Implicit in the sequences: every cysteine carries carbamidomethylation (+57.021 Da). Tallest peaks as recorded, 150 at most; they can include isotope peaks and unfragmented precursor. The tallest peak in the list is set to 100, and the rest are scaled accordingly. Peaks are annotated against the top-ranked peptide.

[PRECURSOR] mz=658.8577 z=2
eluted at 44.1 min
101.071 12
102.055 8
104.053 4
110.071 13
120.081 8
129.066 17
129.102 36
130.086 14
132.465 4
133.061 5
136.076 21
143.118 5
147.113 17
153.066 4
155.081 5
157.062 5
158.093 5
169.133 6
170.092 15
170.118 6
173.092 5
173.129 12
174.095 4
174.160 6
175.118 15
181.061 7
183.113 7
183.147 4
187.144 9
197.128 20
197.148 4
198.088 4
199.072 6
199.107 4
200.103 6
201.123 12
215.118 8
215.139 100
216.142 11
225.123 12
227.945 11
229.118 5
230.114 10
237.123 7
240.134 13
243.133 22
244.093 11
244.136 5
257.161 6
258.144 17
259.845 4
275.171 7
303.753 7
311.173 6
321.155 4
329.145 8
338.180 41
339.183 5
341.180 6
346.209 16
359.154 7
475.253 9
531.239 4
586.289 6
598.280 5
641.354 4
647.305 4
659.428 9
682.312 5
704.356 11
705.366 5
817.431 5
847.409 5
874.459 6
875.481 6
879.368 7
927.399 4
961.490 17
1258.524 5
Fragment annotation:
m/z 147.113: y1 +K
m/z 275.171: y2 +Q
m/z 346.209: y3 +A
m/z 475.253: y4 +E
m/z 704.356: y6 +TQ
m/z 817.431: y7 +L
m/z 874.459: y8 +G
m/z 961.490: y9 +S
m/z 243.133: b2 +EI
m/z 129.102: y1-H2O
m/z 130.086: y1-NH3
m/z 257.161: y2-H2O
m/z 258.144: y2-NH3
m/z 586.289: y5-NH3
m/z 225.123: b2-H2O
m/z 102.055: a1
m/z 215.139: a2
m/z 329.145: int. QEA
m/z 359.154: int. TQE
m/z 101.071: immonium Q
m/z 216.142: a2 iso1
m/z 244.136: b2 iso1
Best candidate: EILSGLTQEAQK
Confidence: secure
Other possibilities: none in contention
Modifications: none
Molecular formula: C56H97N15O21
Error: +1.9 ppm
Intensity explained: 44%
From protein: Protein purity of essence (poe, Q9VLT5)
Species: Drosophila melanogaster

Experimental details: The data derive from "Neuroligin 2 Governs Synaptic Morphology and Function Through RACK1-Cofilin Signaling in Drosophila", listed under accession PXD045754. Derived from Drosophila melanogaster. Recorded for this sample: extract: affinity pull-down. Enzyme: trypsin. Instrument: Q Exactive, HCD.